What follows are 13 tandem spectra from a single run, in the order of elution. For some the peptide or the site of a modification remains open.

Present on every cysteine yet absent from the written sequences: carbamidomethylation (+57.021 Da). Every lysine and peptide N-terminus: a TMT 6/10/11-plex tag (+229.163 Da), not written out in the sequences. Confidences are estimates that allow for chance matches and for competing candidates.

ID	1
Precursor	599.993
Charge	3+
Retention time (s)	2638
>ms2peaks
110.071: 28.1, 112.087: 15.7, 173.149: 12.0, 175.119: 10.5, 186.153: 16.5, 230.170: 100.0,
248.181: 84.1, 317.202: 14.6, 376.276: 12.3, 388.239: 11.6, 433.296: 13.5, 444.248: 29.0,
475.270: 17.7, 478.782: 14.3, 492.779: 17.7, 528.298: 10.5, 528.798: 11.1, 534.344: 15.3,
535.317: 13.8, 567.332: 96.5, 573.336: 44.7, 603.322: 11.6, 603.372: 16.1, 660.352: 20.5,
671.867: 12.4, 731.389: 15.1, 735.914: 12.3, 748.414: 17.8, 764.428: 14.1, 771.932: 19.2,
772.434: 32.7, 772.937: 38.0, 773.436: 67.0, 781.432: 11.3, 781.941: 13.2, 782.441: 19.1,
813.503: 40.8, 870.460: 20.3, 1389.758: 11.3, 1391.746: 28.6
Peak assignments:
376.276  y1
433.296  y2
534.344  y3
317.202  b1
388.239  b2
475.270  b3
660.352  b5
731.389  b6
444.248  b7^2
492.779  b8^2
603.372  y4-98
813.503  y6-98
870.460  b7-17
567.332  precursor-98^3
112.087  imm R-17
230.170  tag ion
Putative IDs:
#1 SASQGARPLS(ph)TGK [high, 95%]

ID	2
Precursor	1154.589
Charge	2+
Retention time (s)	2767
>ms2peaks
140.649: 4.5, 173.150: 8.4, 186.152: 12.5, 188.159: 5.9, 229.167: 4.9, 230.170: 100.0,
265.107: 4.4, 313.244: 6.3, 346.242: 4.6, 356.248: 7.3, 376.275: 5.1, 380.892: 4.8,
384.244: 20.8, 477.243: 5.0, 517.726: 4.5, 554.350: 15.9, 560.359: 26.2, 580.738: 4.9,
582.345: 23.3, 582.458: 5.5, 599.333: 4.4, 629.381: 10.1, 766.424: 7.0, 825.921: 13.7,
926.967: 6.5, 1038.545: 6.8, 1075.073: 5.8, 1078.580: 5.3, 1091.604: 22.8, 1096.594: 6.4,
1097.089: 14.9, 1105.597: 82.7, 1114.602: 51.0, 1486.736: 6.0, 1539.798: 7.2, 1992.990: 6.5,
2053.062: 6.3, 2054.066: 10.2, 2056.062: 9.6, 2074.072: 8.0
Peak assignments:
376.275  y1
560.359  y3
384.244  b2
582.345  b4
766.424  b6
1038.545  b9
629.381  y4-98
825.921  b16-98^2
356.248  a2
554.350  a4
1105.597  precursor-98^2
230.170  tag ion
Putative IDs:
#1 PGPTPSGTNVGSSGRS(ph)PSK [moderate, 75%]
#2 PGPTPSGT(ph)NVGSSGRSPSK [very low, 10%]
The fragments leave the site open.

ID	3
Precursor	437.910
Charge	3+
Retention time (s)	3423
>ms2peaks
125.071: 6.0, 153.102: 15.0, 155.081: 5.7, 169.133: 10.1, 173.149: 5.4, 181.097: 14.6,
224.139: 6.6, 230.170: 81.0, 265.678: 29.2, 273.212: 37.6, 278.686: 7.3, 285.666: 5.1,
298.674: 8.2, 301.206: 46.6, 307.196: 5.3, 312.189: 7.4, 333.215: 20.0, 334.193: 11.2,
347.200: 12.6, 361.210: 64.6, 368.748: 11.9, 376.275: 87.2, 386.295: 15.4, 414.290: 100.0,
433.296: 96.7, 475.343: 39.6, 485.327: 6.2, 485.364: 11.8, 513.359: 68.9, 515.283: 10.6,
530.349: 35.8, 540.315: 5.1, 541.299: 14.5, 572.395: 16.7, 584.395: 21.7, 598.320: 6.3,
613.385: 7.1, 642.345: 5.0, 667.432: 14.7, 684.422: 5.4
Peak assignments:
376.275  y1
475.343  y2
572.395  y3
361.210  b1
541.299  b3-18
642.345  b4-98
333.215  a1
230.170  tag ion
Putative IDs:
#1 MPTT(ph)PVK [low, 60%]
#2 MPT(ph)TPVK [low, 40%]
The fragments leave the site open.

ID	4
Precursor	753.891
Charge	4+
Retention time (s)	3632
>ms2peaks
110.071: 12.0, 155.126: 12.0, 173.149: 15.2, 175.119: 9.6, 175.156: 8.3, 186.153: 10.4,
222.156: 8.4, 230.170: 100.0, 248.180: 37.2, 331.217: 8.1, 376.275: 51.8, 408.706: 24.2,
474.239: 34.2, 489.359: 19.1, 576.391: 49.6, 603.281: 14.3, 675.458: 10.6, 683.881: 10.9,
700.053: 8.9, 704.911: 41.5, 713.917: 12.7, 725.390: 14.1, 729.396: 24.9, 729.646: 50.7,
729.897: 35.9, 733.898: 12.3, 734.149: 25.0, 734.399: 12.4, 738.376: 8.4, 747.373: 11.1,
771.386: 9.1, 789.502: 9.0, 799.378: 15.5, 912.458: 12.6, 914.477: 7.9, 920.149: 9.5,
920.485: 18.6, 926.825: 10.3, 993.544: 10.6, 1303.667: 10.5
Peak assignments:
376.275  y1
489.359  y2
576.391  y3
675.458  y4
789.502  y5
474.239  b2
603.281  b3
408.706  b5^2
993.544  y15-98^2
799.378  b5-17
912.458  b6-17
331.217  a1
729.396  precursor-98^4
230.170  tag ion
729.646  precursor-98^4+i
729.897  precursor-98^4+2i
Putative IDs:
#1 EDEGRLPGAGEKAS(ph)QCNVSLK [high, 90%]

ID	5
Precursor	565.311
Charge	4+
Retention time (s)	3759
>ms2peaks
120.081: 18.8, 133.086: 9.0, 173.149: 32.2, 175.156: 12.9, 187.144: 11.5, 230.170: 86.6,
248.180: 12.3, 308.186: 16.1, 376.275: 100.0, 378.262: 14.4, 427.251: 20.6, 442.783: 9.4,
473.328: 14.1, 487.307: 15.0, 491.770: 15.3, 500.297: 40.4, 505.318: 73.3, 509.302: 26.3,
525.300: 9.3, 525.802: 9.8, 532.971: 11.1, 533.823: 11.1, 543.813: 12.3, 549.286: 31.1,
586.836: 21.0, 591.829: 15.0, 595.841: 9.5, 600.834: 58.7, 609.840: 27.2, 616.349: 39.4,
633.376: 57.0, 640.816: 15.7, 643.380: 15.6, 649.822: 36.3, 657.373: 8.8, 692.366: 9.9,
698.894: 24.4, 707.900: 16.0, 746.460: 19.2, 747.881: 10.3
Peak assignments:
376.275  y1
505.318  y2
633.376  y3
746.460  y4
427.251  b3^2
491.770  b4^2
549.286  b5^2
649.822  b7^2
487.307  y2-18
616.349  y3-17
308.186  y3-18^2
378.262  b3-98^2
442.783  b4-98^2
500.297  b5-98^2
543.813  b6-98^2
600.834  b7-98^2
640.816  b7-18^2
657.373  b8-98^2
707.900  b9-98^2
747.881  b9-18^2
230.170  tag ion
Putative IDs:
#1 S(ph)VKEDSNLTLQEK [very high, 99%]

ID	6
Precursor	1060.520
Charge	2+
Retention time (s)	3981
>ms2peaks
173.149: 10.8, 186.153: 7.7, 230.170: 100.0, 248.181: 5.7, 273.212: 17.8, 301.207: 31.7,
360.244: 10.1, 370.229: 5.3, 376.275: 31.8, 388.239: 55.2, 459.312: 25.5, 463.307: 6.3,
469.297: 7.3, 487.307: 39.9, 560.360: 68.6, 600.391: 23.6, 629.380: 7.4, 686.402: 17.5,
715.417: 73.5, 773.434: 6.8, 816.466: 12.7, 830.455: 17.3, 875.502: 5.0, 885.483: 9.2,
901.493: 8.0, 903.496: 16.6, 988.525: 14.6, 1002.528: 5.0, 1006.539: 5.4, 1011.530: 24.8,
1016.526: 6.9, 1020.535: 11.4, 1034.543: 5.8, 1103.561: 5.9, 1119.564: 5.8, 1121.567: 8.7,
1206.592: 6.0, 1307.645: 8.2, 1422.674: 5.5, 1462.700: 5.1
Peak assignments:
376.275  y1
463.307  y2
560.360  y3
301.207  b1
388.239  b2
487.307  b3
600.391  b4
715.417  b5
816.466  b6
903.496  b7
1034.543  b8
1121.567  b9
629.380  y4-98
686.402  y5-98
773.434  y6-98
830.455  y7-98
901.493  y8-98
988.525  y9-98
1119.564  y10-98
1206.592  y11-98
1307.645  y12-98
1422.674  y13-98
370.229  b2-18
469.297  b3-18
885.483  b7-18
1016.526  b8-18
1103.561  b9-18
1462.700  b14-98
273.212  a1
360.244  a2
459.312  a3
875.502  a7
1006.539  a8
1011.530  precursor-98^2
230.170  tag ion
Putative IDs:
#1 ASVLDTSMSAGSGS(ph)PSK [very high, 98%]

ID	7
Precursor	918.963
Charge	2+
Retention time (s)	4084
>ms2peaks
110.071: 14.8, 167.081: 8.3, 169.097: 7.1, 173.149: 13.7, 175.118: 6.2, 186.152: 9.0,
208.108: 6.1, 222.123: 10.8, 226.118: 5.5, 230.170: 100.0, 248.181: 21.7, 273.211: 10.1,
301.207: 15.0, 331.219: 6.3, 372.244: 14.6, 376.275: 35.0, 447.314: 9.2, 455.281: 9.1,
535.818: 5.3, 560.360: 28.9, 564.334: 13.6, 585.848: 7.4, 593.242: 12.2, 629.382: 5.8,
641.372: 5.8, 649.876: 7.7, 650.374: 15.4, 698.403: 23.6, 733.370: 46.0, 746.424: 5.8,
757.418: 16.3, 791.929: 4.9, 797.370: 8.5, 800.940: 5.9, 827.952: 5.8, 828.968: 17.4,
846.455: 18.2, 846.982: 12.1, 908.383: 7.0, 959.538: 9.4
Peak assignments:
376.275  y1
560.360  y3
301.207  b1
372.244  b2
797.370  b5
629.382  y4-98
455.281  b3-64
733.370  b5-64
846.455  b6-64
959.538  b7-64
273.211  a1
230.170  tag ion
Putative IDs:
#1 AAM(ox)YDIISS(ph)PSK [high, 90%]
#2 AAM(ox)YDIIS(ph)SPSK [very low, 5%]
The fragments leave the site open.

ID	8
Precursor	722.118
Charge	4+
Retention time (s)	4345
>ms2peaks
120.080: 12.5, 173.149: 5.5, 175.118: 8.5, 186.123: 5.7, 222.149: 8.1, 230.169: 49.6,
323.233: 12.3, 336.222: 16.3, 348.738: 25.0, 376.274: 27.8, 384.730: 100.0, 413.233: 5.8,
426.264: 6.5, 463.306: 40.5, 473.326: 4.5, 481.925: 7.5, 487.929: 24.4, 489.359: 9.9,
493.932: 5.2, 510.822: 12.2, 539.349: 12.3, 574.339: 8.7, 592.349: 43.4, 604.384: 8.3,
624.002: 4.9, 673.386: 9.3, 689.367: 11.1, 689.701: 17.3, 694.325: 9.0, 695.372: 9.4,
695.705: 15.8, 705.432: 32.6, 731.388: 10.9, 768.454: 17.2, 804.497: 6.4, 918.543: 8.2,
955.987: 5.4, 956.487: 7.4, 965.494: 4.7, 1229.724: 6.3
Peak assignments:
376.274  y1
463.306  y2
592.349  y3
705.432  y4
804.497  y5
918.543  y6
1229.724  y9
222.149  b2^2
574.339  y3-18
426.264  b2-17
539.349  b3-17
230.169  tag ion
Putative IDs:
#1 GRLPNNSS(ph)RPST(ph)PTINVLESK [very low, 25%]
#2 GRLPNNSSRPS(ph)T(ph)PTINVLESK [very low, 20%]
#3 GRLPNNS(ph)SRPST(ph)PTINVLESK [very low, 20%]
#4 GRLPNNS(ph)S(ph)RPSTPTINVLESK [very low, 5%]
The fragments leave the site open.

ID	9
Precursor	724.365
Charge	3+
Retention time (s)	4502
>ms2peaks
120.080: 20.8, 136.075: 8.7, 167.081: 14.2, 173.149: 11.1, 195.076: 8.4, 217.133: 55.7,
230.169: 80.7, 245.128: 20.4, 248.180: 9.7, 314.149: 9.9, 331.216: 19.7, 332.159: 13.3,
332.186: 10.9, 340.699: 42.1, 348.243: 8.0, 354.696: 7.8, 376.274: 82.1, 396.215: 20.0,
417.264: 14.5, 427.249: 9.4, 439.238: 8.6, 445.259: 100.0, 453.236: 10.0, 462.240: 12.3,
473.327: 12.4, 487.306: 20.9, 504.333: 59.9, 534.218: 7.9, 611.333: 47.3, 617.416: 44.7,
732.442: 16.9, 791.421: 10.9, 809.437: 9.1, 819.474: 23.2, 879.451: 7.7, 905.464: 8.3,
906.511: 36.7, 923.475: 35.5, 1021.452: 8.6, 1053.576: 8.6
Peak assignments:
376.274  y1
504.333  y2
617.416  y3
732.442  y4
819.474  y5
906.511  y6
1053.576  y7
331.216  b1
445.259  b2
1021.452  b7
487.306  y2-17
427.249  b2-18
611.333  b4-98
809.437  b6-98
923.475  b7-98
417.264  a2
217.133  internal PF-28
245.128  internal PF
314.149  internal PFS-18
332.159  internal PFS
534.218  internal PFSSD
120.080  imm F
230.169  tag ion
Putative IDs:
#1 TNPS(ph)PTNPFSSDLQK [very high, 98%]

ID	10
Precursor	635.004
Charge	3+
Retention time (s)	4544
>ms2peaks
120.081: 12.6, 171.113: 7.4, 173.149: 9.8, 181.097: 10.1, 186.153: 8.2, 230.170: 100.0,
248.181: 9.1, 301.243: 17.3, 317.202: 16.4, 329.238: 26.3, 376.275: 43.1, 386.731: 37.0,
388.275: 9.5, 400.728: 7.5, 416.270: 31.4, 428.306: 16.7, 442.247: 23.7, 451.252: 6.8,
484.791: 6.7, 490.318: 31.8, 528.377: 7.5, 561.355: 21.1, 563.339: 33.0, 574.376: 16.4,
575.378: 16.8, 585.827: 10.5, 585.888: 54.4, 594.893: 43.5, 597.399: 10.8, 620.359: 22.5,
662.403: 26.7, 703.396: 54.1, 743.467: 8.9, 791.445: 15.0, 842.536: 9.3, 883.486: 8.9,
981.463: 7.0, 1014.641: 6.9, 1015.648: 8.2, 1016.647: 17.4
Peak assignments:
376.275  y1
490.318  y2
561.355  y3
662.403  y4
791.445  y5
317.202  b1
416.270  b2
563.339  b3
620.359  b4
703.396  b5-98
981.463  b7-18
388.275  a2
120.081  imm F
230.170  tag ion
Putative IDs:
#1 SVFGT(ph)PTLETANK [very high, 99%]

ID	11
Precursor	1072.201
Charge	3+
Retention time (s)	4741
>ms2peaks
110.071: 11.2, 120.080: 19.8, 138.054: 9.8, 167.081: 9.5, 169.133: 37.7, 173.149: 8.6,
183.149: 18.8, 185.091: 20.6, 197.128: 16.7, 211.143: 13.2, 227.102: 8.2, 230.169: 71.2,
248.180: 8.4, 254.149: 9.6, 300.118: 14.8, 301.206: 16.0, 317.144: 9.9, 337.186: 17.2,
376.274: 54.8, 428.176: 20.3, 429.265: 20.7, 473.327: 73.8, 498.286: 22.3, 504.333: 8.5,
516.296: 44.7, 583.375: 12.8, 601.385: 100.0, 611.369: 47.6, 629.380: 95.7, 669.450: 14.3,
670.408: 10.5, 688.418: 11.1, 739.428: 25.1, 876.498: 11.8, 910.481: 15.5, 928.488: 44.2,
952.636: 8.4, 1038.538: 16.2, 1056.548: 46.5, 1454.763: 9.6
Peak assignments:
376.274  y1
504.333  y2
601.385  y3
688.418  y4
876.498  y6
301.206  b1
429.265  b2
516.296  b3
629.380  b4
928.488  b7
1056.548  b8
583.375  y3-18
670.408  y4-18
498.286  b3-18
611.369  b4-18
910.481  b7-18
1038.538  b8-18
167.081  internal PS-18
169.133  internal PV-28
183.149  internal LP-28
185.091  internal PS
197.128  internal PV
211.143  internal LP
254.149  internal PVG
300.118  internal PSD
428.176  internal PSDQ
120.080  imm F
230.169  tag ion
Putative IDs:
#1 AQSLPSDQPVGTFS(ph)PLTTSDTSSPQK [very low, 35%]
#2 AQSLPSDQPVGTFSPLTTS(ph)DTSSPQK [very low, 15%]
#3 AQSLPSDQPVGTFSPLTT(ph)SDTSSPQK [very low, 15%]
#4 AQSLPSDQPVGTFSPLT(ph)TSDTSSPQK [very low, 15%]
The fragments leave the site open.

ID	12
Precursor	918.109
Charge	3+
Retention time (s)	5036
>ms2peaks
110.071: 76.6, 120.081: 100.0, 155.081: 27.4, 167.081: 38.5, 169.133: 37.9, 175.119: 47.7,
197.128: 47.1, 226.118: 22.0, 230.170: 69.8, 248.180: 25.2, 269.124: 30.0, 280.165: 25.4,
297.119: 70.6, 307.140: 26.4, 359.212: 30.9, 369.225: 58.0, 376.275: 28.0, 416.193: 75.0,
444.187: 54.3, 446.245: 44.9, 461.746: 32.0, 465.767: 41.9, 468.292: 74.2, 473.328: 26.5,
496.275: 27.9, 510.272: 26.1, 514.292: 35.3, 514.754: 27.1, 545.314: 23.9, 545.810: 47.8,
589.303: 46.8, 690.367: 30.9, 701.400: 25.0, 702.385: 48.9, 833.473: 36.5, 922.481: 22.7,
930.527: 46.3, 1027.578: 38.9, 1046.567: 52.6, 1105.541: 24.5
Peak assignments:
175.119  y1
369.225  y3
468.292  y4
359.212  b1
446.245  b2
690.367  b4
1105.541  b9-98
110.071  imm H
120.081  imm F
230.170  tag ion
Putative IDs:
#1 ESPFS(ph)TSASPLLSGSQHFDVPPR [low, 50%]
#2 ESPFST(ph)SASPLLSGSQHFDVPPR [very low, 25%]
#3 ESPFSTS(ph)ASPLLSGSQHFDVPPR [very low, 5%]
The fragments leave the site open.

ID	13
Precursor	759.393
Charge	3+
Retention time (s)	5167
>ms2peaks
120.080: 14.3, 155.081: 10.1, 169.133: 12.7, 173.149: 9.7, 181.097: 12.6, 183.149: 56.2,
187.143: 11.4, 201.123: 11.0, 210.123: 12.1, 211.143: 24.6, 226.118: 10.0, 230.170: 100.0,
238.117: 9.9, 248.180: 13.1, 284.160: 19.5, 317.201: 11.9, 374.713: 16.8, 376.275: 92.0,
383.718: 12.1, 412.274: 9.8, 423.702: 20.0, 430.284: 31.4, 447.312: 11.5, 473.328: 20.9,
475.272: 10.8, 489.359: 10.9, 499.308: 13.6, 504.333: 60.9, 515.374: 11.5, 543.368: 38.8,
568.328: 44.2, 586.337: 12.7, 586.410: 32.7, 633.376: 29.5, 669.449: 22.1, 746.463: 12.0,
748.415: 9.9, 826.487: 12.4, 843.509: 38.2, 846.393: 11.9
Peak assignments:
376.275  y1
447.312  y2
504.333  y3
633.376  y4
746.463  y5
843.509  y6
317.201  b1
430.284  b2
826.487  y6-17
412.274  b2-18
499.308  b3-18
586.337  b4-98
230.170  tag ion
Putative IDs:
#1 SLSS(ph)PTVT(ph)LSAPLEGAK [very low, 20%]
#2 SLSS(ph)PTVTLS(ph)APLEGAK [very low, 15%]
#3 SLSS(ph)PT(ph)VTLSAPLEGAK [very low, 15%]
#4 SLS(ph)SPTVT(ph)LSAPLEGAK [very low, 15%]
The fragments leave the site open.

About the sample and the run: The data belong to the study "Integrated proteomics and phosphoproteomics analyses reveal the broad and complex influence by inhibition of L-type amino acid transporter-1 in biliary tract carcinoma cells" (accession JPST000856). Biological source: Homo sapiens. Cells treated with JPH203 for 1 day; proteins digested, TMT-labelled, phosphopeptides enriched by immobilized metal affinity chromatography (IMAC) or whole proteome analysed; fractionated; LC-MS/MS on Q Exactive with MS2-based TMT quantitation. Experimental condition: strain: HuCCT1; material: biliary tract cancer cells; extract: IMAC phosphopeptide enrichment. Protease: trypsin. Instrument = Q Exactive.